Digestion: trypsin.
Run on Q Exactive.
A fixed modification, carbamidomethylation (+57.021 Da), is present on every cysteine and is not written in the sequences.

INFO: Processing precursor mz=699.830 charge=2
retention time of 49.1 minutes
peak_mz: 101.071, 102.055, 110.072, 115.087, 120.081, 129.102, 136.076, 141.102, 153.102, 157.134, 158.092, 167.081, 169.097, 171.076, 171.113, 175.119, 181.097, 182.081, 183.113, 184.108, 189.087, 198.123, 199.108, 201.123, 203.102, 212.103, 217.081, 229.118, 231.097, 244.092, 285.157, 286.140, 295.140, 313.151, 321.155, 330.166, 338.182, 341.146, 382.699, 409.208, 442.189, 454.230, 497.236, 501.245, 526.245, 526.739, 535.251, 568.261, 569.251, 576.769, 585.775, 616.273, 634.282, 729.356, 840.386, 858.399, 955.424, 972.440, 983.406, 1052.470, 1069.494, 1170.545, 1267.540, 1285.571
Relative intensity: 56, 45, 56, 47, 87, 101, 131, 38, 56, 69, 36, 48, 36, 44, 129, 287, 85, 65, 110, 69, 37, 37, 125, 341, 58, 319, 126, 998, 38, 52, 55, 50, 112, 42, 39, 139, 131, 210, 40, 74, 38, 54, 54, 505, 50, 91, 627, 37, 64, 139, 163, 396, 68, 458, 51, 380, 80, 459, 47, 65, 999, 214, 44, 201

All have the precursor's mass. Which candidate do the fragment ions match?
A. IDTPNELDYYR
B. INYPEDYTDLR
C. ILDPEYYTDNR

A

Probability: 0.99
Ion assignments:
102.055	E immonium
136.076	Y immonium
158.092	y1-NH3
171.113	int TP-CO
175.119	y1
181.097	int TP-H2O
184.108	int PN-CO
189.087	int DT-CO
199.108	int TP
201.123	a2
212.103	int PN
217.081	int DT
229.118	b2
244.092	int NE
295.140	int TPN-H2O
313.151	int TPN
321.155	y2-NH3
330.166	b3
338.182	y2
341.146	int PNE
409.208	b4-H2O
442.189	int TPNE
454.230	int PNEL
501.245	y3
526.245	y8-H2O²⁺
526.739	y8-NH3²⁺
535.251	y8²⁺
576.769	y9-H2O²⁺
585.775	y9²⁺
616.273	y4
634.282	y10-H2O²⁺
729.356	y5
840.386	y6-H2O
858.399	y6
955.424	y7-NH3
972.440	y7
1052.470	y8-NH3
1069.494	y8
1170.545	y9
1285.571	y10